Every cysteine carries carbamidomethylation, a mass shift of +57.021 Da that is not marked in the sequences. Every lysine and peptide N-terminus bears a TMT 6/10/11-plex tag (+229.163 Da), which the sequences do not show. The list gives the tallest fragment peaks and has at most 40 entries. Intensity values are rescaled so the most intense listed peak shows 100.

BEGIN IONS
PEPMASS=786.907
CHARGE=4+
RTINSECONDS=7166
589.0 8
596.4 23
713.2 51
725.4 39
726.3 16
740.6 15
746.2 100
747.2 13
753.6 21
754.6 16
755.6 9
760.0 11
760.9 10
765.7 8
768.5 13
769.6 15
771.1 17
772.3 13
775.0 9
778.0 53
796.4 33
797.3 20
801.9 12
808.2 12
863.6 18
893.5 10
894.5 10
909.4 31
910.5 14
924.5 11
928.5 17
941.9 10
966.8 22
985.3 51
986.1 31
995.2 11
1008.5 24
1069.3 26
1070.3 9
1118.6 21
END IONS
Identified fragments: 596.4 y4, 725.4 y5 +E, 796.4 y6 +A, 909.4 y7 +L, 1008.5 y8 +V, 589.0 y10++ +PA, 775.0 y13++ +EEN, 768.5 b6, 863.6 b13++, 928.5 b14++ +E, 985.3 b15++ +N, 1069.3 b17++ +PA, 1118.6 b18++ +V, 726.3 y5 isotope, 797.3 y6 isotope, 910.5 y7 isotope
Sequence: IGPPSSPSATDKEENPAVLAENCFR
Match confidence: 90%
Other candidates: -
Mods: only the fixed ones
Chemical formula: C130[13C]8H220N34[15N]2O45S
Calculated mass: 3143.5963 Da
Matched intensity: 43%
Source protein: Protein EFR3 homolog A (EFR3A, Q14156)
Location: 215-239
Protein's organism: Homo sapiens

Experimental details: Sample source (organism): Homo sapiens. Reduction with DTT, chloroacetamide alkylation, trypsin digestion, C18 desalting, TMT10plex labeling, pooled, high-pH reversed-phase fractionation into 8 fractions; nano-LC C18 50 cm, Orbitrap Fusion, multinotch SPS-MS3 quantitation. Proteins were digested with trypsin. The instrument in this experiment was Orbitrap Fusion; ions were fragmented by CID. MS2 resolution: low (0.5 m/z tolerance).